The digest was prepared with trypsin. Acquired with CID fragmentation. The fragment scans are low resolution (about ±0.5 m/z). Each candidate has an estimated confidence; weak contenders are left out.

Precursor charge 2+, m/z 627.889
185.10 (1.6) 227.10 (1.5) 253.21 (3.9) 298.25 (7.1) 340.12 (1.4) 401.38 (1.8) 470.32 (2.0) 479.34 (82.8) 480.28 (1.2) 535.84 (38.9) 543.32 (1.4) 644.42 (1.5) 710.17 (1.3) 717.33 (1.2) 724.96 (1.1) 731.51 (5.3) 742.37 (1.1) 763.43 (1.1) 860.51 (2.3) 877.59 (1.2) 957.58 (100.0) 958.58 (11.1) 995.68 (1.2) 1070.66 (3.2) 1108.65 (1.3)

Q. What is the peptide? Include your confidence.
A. LAIPESTGLLIK [99%]

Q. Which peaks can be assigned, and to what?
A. b2+ (185.10) | b3+ (298.25) | y9++ (479.34) | y10++ (535.84) | y7+ (731.51) | y8+ (860.51) | y9+ (957.58) | y9+ isotope (958.58) | y10+ (1070.66) | b11+ (1108.65)

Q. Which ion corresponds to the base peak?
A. The peak at m/z 957.58 is the ion y9+, which here means the last 9 residues (PESTGLLIK), charge 1+.